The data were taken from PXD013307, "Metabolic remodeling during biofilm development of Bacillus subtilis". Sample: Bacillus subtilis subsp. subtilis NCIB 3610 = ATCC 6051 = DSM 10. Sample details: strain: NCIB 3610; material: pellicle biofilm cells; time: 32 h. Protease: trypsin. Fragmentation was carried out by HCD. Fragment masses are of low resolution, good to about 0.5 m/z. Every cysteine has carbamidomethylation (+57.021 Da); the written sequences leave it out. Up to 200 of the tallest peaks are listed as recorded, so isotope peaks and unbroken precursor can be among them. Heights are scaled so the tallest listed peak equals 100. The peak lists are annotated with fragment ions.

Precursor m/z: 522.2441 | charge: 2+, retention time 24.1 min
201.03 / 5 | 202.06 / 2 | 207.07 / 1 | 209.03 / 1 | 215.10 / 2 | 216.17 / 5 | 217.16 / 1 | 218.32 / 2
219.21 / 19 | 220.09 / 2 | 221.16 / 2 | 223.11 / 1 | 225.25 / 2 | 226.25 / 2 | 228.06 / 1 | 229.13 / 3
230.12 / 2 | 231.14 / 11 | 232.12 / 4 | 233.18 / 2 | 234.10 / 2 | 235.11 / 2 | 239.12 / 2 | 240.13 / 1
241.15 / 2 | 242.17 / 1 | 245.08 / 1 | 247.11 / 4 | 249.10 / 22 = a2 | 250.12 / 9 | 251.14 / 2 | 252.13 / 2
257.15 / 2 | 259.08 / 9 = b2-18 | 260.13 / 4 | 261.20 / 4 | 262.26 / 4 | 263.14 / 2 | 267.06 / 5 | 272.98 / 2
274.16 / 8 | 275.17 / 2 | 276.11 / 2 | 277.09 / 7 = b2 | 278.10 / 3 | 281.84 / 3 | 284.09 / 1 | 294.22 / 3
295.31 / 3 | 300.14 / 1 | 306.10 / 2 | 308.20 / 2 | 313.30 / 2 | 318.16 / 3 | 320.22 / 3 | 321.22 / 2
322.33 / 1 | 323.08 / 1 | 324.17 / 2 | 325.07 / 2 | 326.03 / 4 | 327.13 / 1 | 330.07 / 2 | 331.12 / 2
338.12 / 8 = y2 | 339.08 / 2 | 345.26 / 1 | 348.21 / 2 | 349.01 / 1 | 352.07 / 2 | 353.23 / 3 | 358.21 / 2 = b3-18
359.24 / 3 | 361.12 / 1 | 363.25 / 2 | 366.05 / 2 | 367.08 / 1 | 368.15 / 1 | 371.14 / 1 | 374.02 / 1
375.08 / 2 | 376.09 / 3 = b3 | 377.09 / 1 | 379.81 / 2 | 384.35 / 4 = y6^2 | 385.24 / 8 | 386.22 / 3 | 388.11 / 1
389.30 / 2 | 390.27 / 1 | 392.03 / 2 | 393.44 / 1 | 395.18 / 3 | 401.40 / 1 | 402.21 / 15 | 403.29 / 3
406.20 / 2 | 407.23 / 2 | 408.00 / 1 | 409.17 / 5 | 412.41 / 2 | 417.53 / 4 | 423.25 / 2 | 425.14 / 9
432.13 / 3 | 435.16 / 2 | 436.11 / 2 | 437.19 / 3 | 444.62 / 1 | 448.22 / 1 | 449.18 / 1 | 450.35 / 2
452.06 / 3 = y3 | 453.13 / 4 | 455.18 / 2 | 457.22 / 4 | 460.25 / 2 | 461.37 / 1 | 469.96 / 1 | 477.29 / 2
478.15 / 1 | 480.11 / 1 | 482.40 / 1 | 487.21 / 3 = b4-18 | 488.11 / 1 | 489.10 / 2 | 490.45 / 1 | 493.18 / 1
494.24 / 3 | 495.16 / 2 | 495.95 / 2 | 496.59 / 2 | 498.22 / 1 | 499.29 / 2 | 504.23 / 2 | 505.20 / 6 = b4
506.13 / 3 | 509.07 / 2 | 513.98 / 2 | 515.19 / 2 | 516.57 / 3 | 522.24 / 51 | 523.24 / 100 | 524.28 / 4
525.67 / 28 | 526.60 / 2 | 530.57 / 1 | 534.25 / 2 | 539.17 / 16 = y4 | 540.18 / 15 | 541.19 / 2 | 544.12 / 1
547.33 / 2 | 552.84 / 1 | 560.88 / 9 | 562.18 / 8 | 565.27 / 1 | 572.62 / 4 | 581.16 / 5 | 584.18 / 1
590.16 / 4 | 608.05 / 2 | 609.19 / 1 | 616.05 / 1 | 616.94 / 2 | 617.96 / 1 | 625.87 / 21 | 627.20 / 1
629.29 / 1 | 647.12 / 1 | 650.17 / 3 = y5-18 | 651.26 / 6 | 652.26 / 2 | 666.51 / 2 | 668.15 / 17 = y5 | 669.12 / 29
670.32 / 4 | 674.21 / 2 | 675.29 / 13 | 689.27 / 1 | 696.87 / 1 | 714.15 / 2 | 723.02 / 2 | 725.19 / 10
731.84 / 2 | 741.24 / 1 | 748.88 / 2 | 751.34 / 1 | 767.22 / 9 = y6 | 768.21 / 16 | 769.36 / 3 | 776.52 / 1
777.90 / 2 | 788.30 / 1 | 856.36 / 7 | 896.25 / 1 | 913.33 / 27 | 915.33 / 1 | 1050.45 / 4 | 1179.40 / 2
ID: EFVESNYR
How sure: almost certain, 98%
Modified residues: none; Chemical formula: C46H66N12O16; Mass error: +1.6 ppm; Explained intensity: 13%; Bonds covered: 5 of 7; Source protein: Calcium-transporting ATPase (yloB, O34431); Neutral mass: 1042.474 Da; Residues the ladder does not order: E1-F2, Y7-R8